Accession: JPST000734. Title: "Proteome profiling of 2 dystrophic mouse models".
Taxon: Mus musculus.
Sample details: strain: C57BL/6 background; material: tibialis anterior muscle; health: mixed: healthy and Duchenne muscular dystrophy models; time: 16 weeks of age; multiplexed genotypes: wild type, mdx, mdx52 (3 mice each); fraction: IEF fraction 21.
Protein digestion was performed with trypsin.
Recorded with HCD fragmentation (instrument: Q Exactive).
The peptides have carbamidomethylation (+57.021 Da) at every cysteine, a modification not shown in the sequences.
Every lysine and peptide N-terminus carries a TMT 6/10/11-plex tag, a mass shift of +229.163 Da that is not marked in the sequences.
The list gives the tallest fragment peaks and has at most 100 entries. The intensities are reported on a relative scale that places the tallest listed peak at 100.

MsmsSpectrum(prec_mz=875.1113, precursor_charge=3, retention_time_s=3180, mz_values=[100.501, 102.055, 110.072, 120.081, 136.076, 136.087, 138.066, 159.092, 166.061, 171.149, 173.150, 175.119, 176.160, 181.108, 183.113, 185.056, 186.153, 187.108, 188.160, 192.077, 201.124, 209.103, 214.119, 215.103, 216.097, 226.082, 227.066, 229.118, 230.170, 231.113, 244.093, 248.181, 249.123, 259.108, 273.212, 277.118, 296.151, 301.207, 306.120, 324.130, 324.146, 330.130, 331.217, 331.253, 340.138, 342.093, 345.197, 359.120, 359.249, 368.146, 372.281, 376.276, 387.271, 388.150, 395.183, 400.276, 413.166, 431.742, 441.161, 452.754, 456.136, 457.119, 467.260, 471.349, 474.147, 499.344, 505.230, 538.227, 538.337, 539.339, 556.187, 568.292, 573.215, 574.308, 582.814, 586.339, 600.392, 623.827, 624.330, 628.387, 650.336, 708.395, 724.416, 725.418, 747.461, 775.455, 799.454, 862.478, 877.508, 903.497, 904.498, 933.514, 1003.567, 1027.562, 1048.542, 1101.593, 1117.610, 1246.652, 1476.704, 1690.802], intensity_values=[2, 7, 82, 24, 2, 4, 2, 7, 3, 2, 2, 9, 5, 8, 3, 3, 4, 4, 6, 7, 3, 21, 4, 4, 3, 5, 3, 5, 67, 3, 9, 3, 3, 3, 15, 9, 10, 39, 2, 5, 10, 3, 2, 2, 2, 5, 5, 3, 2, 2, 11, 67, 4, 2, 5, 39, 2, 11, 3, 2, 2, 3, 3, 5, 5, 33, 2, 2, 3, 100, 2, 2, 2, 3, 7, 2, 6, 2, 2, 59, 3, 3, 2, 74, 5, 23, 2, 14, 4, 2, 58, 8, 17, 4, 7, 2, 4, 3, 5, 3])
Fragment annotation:
  539.339 y2
  110.072 imm. H
  725.418 y3
  230.170 intact tag
  376.276 y1
  628.387 b4
  904.498 b6
  301.207 b1
  400.276 b2
  499.344 b3
  120.081 imm. F
  775.455 b5
  209.103 internal AH
  1003.567 b7
  273.212 a1
  862.478 y4
  431.742 y4++
  372.281 a2
  324.146 internal HW
  296.151 internal HW-CO
  244.093 internal NE
  277.118 internal EF
  933.514 y5
  181.108 internal AH-CO
  1048.542 y6
  159.092 imm. W
  102.055 imm. E
  600.392 a4
  747.461 a5
  474.147 internal NEDD
  324.130 internal DAH
  395.183 internal AHW
  471.349 a3
  229.118 internal VE
  226.082 internal NE-H2O
  1476.704 b11
  1117.610 b8
  215.103 internal DV
  187.108 internal DV-CO
  214.119 internal VN
  467.260 y5++
  249.123 internal EF-CO
  359.120 internal NED
  574.308 y7++
  216.097 internal NE-CO
  708.395 y3-NH3
  1246.652 b9
  330.130 internal DDV
  1690.802 b13
  201.124 internal VE-CO
  259.108 internal EF-H2O
  359.249 y1-NH3
  136.076 imm. Y
  505.230 internal VEFE
Hits: {"AVVEFEVNEDDVDAHWYK": 0.99}
Modifications: only the fixed ones
Error: +4.3 ppm
Intensity explained: 86%
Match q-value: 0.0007
From protein: Titin (Ttn, A2ASS6)
Precursor neutral mass: 2622.312 Da
Residues the ladder does not order: none